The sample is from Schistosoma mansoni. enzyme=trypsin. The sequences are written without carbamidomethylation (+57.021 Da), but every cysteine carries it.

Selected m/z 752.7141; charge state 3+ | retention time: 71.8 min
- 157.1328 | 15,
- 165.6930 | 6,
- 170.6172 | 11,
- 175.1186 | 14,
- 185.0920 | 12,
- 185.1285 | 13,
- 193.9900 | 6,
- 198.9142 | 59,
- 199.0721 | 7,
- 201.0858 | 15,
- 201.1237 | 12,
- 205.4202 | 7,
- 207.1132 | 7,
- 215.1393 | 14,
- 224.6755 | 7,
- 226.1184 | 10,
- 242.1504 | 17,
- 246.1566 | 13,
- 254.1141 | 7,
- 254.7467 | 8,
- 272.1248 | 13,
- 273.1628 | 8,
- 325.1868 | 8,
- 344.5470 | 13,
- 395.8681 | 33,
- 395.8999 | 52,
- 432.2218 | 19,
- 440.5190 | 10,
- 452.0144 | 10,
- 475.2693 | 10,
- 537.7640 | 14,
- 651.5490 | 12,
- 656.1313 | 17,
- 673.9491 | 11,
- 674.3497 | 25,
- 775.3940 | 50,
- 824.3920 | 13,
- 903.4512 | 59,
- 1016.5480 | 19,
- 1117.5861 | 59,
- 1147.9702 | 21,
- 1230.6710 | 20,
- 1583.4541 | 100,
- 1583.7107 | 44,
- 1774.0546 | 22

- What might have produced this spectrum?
  EAAVDPSNELLTLQTELGEAR - very high

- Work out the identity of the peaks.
  * 175.1186 = y1 +R
* 246.1566 = y2 +A
* 432.2218 = y4 +GE
* 674.3497 = y6 +EL
* 775.3940 = y7 +T
* 903.4512 = y8 +Q
* 1016.5480 = y9 +L
* 1117.5861 = y10 +T
* 1230.6710 = y11 +L
* 201.0858 = b2 +EA
* 272.1248 = b3 +A
* 254.1141 = b3-H2O
* 242.1504 = internal-AAV